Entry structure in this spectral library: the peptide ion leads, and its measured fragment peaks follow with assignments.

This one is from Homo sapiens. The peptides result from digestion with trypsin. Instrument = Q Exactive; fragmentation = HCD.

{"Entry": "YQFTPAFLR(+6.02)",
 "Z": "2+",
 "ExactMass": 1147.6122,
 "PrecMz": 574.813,
 "ions": [[104.0534,57],[110.0716,89],[119.0497,30],[120.0811,254,"imm(F)"],[129.1028,25],[136.0759,999,"imm(Y)"],[136.0867,27],[137.1165,29],[143.1180,21],[147.0442,47],[155.1276,26],[157.1340,50],[169.0973,25,"internal-PA"],[181.0614,33],[181.0974,422],[181.1393,141,"y1+"],[185.1283,75],[201.1239,47],[219.1497,49],[231.1140,23,"internal-FT-H2O"],[233.1653,77,"internal-FL-CO"],[249.1239,26,"internal-FT"],[258.0768,48],[258.1233,20],[261.1622,39,"internal-FL"],[264.1351,23,"a2+"],[272.1730,24],[275.1032,108,"b2-NH3+"],[283.1445,29],[292.1294,303,"b2+"],[305.1943,42,"y5++"],[316.1659,39,"internal-PAF"],[345.6746,46],[388.2163,22],[424.2644,21,"y3-NH3+"],[439.1983,24,"b3+"],[441.2940,30,"y3+"],[484.2776,61,"y8-H2O++"],[522.3146,128],[590.3483,25],[592.3558,47,"y5-NH3+"],[609.2908,22],[609.3829,352,"y5+"],[621.3772,40],[623.3204,56],[636.3784,21],[666.3998,49],[690.3448,21],[710.4293,180,"y6+"],[726.3685,31],[754.3707,52],[775.4280,25],[806.4821,51],[813.4662,40],[839.4822,43,"y7-H2O+"],[855.4588,32],[857.4985,693,"y7+"],[866.4679,56],[867.4491,26],[887.4791,61],[968.5361,106,"y8-NH3+"],[985.5516,22,"y8+"],[1034.5293,41],[1035.5588,26]]}
Probability correct: 99%

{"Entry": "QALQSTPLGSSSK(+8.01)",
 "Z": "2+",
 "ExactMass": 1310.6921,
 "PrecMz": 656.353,
 "ions": [[101.0713,209,"a1+"],[107.9674,230],[172.1088,337,"a2+"],[200.1039,384,"b2+"],[242.1494,246,"internal-LQ"],[242.7877,184],[296.1616,370,"b3-NH3+"],[313.1870,643,"b3+"],[315.0265,164],[341.1838,183],[359.1755,158],[468.6947,176],[473.2433,317,"y5+"],[647.3558,793,"precursor-H2O++"],[647.8474,414,"precursor-NH3++"],[683.3815,999,"y7+"],[784.4263,235,"y8+"],[871.4536,777,"y9+"],[982.4832,285,"y10-NH3+"],[999.5129,274,"y10+"],[1000.5256,285],[1312.9923,206]]}
Probability correct: 99%

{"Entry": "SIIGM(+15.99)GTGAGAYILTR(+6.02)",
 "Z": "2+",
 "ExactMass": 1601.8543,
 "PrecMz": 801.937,
 "ions": [[101.0717,93],[103.0616,91],[106.4623,90],[109.5494,90],[110.0719,251],[120.0810,444],[127.9082,84],[129.1027,123],[136.0760,653,"imm(Y)"],[141.1024,117],[147.8440,96],[167.0195,357],[173.1287,647,"a2+"],[181.1393,407,"y1+"],[201.1235,815,"b2+"],[205.0647,171,"internal-GM(+15.99)"],[225.1241,91],[235.1440,370],[263.1395,330],[282.1872,184,"y2+"],[371.2286,150,"b4+"],[395.2707,328,"y3+"],[415.2514,180],[508.3538,203,"y4+"],[534.2916,122,"y11-H2O++"],[607.3232,122],[607.8140,127,"y12-H2O++"],[613.3354,122],[636.3218,122,"y13-H2O++"],[742.4514,140,"y6+"],[778.4270,136],[799.4743,720,"y7+"],[865.4572,419],[870.5058,220,"y8+"],[927.5397,839,"y9+"],[978.5388,197],[1028.5696,300,"y10+"],[1078.5980,133],[1085.6069,999,"y11+"],[1086.5924,394],[1093.5709,159],[1168.6399,163,"y12-CH4SO+"],[1225.6729,427],[1226.6366,254],[1232.6161,152,"y12+"],[1289.6555,435,"y13+"],[1341.6648,277]]}
Probability correct: 99%

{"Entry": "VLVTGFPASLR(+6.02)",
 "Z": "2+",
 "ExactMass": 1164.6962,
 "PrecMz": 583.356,
 "ions": [[104.0531,72],[110.0716,145],[111.5450,44],[120.0812,246,"imm(F)"],[136.0757,191],[137.1035,44],[137.1165,65],[141.1024,81,"internal-PA-CO"],[143.1175,68],[155.1277,95],[157.1334,156],[159.0922,78],[169.0969,103,"internal-PA"],[173.1284,198,"internal-VT-CO"],[173.6894,49],[181.1393,225,"y1+"],[185.1288,275],[185.1650,923,"a2+"],[187.1440,60],[199.1807,68],[201.1228,271,"internal-VT"],[212.1035,53],[213.1599,953,"b2+"],[240.1367,67,"internal-VTG-H2O"],[258.1453,93,"internal-VTG"],[261.1646,81],[262.0848,92],[278.1915,59],[323.2151,136],[341.6781,61],[361.1545,101],[389.7444,60],[425.2608,58],[452.2950,74,"y4+"],[465.7991,61],[522.3135,524],[532.3179,71,"y5-NH3+"],[548.2877,150],[549.3453,519,"y5+"],[621.3795,107],[682.3438,82],[685.3418,82],[696.4103,190,"y6+"],[753.4349,577,"y7+"],[762.4921,71],[818.4608,217],[839.4780,125],[854.4847,999,"y8+"],[867.4504,114],[881.4718,119],[882.4564,176],[917.5192,101],[953.5535,686,"y9+"],[981.5271,107]]}
Probability correct: 99%